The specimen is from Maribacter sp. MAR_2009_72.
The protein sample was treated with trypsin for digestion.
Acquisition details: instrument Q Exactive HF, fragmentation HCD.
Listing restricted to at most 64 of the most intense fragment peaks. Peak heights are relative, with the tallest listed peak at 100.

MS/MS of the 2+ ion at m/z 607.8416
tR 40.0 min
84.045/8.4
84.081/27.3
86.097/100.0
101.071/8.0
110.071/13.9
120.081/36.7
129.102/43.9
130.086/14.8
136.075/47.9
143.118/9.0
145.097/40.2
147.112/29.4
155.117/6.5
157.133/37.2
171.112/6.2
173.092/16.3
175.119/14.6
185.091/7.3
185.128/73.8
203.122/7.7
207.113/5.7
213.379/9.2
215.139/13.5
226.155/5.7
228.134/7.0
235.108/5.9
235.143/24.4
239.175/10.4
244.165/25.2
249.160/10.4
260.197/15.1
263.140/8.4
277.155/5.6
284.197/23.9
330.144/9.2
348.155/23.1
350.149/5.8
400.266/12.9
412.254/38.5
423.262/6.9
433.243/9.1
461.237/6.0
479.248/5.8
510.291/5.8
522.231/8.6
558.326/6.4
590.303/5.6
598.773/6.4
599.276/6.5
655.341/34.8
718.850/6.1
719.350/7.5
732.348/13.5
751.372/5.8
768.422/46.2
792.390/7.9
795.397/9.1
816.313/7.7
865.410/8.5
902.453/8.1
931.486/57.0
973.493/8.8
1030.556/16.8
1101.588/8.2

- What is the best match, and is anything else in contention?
  LAVYINEPAPK, very high, 99%

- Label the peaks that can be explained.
  84.045 [E-H2O immonium]; 84.081 [K-NH3 immonium]; 86.097 [L/I immonium]; 129.102 [y1-H2O]; 130.086 [y1-NH3]; 136.075 [Y immonium]; 143.118 [internal AV-CO]; 147.112 [y1]; 157.133 [a2]; 171.112 [internal AV]; 185.128 [b2]; 226.155 [y2-H2O]; 228.134 [internal IN]; 235.143 [internal VY-CO]; 244.165 [y2]; 249.160 [internal YI-CO]; 263.140 [internal VY]; 277.155 [internal YI]; 284.197 [b3]; 412.254 [y4]; 655.341 [y6]; 768.422 [y7]; 931.486 [y8]; 1030.556 [y9]; 1101.588 [y10]